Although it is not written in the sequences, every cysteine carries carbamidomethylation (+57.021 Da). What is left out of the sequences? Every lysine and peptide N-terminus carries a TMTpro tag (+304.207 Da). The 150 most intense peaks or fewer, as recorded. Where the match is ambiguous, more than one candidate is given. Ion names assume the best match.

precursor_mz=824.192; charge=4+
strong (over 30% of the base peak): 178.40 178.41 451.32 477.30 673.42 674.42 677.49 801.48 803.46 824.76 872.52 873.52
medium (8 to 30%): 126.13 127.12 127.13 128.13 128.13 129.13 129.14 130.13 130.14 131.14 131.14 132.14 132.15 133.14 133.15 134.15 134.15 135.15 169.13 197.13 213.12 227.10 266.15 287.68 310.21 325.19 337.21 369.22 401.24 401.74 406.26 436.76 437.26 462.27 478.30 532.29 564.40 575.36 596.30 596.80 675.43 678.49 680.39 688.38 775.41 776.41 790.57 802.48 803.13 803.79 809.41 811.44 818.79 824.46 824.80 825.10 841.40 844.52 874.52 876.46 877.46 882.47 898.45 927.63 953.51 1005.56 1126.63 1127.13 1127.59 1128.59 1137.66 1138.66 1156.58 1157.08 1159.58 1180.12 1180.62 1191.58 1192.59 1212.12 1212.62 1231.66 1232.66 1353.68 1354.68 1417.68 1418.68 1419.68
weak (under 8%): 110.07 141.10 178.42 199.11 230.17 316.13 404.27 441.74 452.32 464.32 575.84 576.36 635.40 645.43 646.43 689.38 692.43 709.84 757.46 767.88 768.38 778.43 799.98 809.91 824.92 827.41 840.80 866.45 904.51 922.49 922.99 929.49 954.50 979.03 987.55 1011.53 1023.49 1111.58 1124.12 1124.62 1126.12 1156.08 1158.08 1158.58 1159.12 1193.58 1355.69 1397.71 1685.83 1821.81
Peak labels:
reporter: 126.13
reporter: 127.12
reporter: 127.13
reporter: 128.13
reporter: 128.13
reporter: 129.13
reporter: 129.14
reporter: 130.13
reporter: 130.14
reporter: 131.14
reporter: 131.14
reporter: 132.14
reporter: 132.15
reporter: 133.14
reporter: 133.15
reporter: 134.15
reporter: 134.15
reporter: 135.15
y2: 213.12
int(APP): 266.15
int(PVI): 310.21
int(PAM(ox)): 316.13
int(PVQ): 325.19
y3: 369.22
b1: 406.26
int(PPAPV): 462.27
b2: 477.30
int(PAPVI): 478.30
y4: 532.29
int(PPAPVI): 575.36
int(PPAPVI) 13C: 576.36
y11^2: 596.30
y11^2 13C: 596.80
a4: 645.43
a4 13C: 646.43
b4: 673.42
b4 13C: 674.42
b4 13C2: 675.43
y6: 688.38
y6 13C: 689.38
y7: 775.41
y7 13C: 776.41
b5: 801.48
b5 13C: 802.48
a6: 844.52
b6: 872.52
b6 13C: 873.52
b6 13C2: 874.52
y8: 876.46
y8 13C: 877.46
y9: 1023.49
y11-64: 1127.59
y11-64 13C: 1128.59
b9: 1137.66
b9 13C: 1138.66
y11: 1191.58
y11 13C: 1192.59
y11 13C2: 1193.58
y13-64: 1353.68
y13-64 13C: 1354.68
y13-64 13C2: 1355.69
y13: 1417.68
y13 13C: 1418.68
y13 13C2: 1419.68
Proposed peptide: TAPVQAPPAPVIVTETPEPAM(ox)TSGVYRPP
Probability: 99%
Other contenders: nothing close
Molecular formula: C142[13C]7H238N34[15N]2O45S
Matched intensity: 50%
Backbone bonds with an ion: 15 of 28
Neutral mass: 3292.739 Da
Specificity: one end was not made by the enzyme
Residues whose order the peaks leave open: P3-V4, P7-A9, P10-T16, P17-E18, P19-A20, G24-V25

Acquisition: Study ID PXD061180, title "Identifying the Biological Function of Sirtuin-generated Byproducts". Derived from Homo sapiens. Sample conditions: strain: HCT116; material: cell lysate; extract: soluble fraction after 48-58 °C heat gradient; multiplexed treatments: water control, O-acetyl-ADP-ribose, ADP-ribose, nicotinamide, NAD, AMP (1 mM each). Protein digestion was performed with trypsin. Measured on Orbitrap Fusion Lumos (HCD).